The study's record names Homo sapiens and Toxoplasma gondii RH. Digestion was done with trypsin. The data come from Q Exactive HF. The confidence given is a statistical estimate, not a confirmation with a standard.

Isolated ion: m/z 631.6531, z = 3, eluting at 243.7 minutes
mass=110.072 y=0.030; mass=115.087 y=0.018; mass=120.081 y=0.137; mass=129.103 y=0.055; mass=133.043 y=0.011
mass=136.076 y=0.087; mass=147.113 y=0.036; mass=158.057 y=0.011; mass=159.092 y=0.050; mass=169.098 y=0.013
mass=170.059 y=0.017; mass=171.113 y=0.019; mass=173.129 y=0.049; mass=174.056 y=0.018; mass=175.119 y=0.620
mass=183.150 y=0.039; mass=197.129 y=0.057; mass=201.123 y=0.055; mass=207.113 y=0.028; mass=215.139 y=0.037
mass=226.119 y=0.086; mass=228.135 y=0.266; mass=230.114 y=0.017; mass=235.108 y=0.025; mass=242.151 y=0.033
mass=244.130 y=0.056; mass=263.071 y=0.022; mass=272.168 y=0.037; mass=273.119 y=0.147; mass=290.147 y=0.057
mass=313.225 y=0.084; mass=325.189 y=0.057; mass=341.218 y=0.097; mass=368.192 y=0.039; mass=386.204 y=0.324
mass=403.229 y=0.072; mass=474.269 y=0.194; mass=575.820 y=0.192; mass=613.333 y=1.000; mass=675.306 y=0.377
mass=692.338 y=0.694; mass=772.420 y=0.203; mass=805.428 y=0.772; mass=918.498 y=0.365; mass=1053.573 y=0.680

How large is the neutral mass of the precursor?
From (m/z − 1.00728) × 3 we get 1891.937 Da.

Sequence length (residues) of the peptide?
17 residues.

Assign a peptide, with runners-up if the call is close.
#1 AATVIAADDM[Oxidation]LLW[Dioxidation]ALDR - 90%

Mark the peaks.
[(805.428, "y6"), (692.338, "y5"), (175.119, "y1"), (675.306, "y5-17"), (918.498, "y7"), (386.204, "y3-17"), (474.269, "y4"), (273.119, "y2-17"), (226.119, "b3-18"), (403.229, "y3"), (290.147, "y2"), (325.189, "b4-18"), (244.130, "b3"), (201.123, "int(TV)"), (159.092, "immonium W"), (173.129, "int(TV-28)"), (263.071, "int(DM[Oxidation])"), (115.087, "a2")]

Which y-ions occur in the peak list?
y1, y2, y3, y4, y5, y6 and y7.

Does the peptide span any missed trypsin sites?
None.

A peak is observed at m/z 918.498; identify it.
At m/z 918.498: y7, corresponding to the last 7 residues (LLWALDR), charge 1+.

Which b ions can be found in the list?
b3.